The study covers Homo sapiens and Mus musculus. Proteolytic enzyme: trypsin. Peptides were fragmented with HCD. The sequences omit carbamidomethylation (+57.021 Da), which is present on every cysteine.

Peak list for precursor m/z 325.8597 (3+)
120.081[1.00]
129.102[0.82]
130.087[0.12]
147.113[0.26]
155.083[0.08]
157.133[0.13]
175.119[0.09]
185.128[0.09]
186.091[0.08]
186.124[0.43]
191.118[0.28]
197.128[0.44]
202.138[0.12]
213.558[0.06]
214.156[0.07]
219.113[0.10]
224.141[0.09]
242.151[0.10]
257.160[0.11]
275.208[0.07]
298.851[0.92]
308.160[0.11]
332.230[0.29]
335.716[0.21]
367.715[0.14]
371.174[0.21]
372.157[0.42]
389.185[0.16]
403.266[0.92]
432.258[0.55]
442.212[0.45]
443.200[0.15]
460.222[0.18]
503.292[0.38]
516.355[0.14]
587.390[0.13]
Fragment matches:
| m/z | ion |
|---|---|
| 147.113 | y1 |
| 275.208 | y2 |
| 332.230 | y3 |
| 403.266 | y4 |
| 202.138 | y4++ |
| 516.355 | y5 |
| 587.390 | y6 |
| 367.715 | y7++ |
| 242.151 | b2 |
| 389.185 | b3 |
| 460.222 | b4 |
| 129.102 | y1-H2O |
| 130.087 | y1-NH3 |
| 335.716 | y7-CH4SO++ |
| 224.141 | b2-H2O |
| 371.174 | b3-H2O |
| 372.157 | b3-NH3 |
| 442.212 | b4-H2O |
| 443.200 | b4-NH3 |
| 214.156 | a2 |
| 157.133 | int(AL-CO) |
| 185.128 | int(AL) |
| 186.124 | int(GK) |
| 257.160 | int(AGK) |
Possible identities: {"QLM[+15.9949]ALAGKK": 0.99}
Modified residues: oxidation on M3
Elemental formula: C42H78N12O12S
Intensity explained: 59%
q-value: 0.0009
Residues whose order the peaks leave open: Q1-L2